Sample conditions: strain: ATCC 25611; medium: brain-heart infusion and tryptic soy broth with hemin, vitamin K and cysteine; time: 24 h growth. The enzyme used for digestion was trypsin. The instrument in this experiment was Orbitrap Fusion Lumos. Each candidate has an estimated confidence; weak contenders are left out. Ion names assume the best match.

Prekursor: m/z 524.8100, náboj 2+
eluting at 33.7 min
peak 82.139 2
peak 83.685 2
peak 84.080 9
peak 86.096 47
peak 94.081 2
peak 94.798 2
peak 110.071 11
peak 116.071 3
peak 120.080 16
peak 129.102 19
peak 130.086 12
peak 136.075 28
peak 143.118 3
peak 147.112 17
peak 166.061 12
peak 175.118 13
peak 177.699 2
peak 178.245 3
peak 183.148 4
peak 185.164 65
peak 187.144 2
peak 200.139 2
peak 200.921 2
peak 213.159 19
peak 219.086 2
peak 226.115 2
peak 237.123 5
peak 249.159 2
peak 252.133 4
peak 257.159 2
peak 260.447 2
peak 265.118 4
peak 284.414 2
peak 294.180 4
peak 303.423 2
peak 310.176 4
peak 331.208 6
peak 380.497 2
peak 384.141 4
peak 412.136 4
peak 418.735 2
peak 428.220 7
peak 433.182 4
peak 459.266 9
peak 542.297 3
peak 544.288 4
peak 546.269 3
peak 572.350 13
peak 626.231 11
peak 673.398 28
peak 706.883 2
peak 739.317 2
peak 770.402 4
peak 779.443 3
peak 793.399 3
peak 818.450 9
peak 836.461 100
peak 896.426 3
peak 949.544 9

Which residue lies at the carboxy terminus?
Arginine [R].

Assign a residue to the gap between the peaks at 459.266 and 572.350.
The match is leucine or isoleucine (L/I): gap 113.084, residue mass 113.084.

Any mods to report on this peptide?
No modification to report.

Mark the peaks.
175.12 (y1+), 331.21 (y3+), 459.27 (y4+), 572.35 (y5+), 673.40 (y6+), 836.46 (y7+), 418.74 (y7++), 949.54 (y8+), 213.16 (b2+), 257.16 (y2-NH3+), 818.45 (y7-H2O+), 185.16 (a2+), 237.12 (int. YT-CO), 265.12 (int. YT), 86.10 (immonium L/I), 136.08 (immonium Y)

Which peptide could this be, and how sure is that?
1. VIYTLQGVR	confident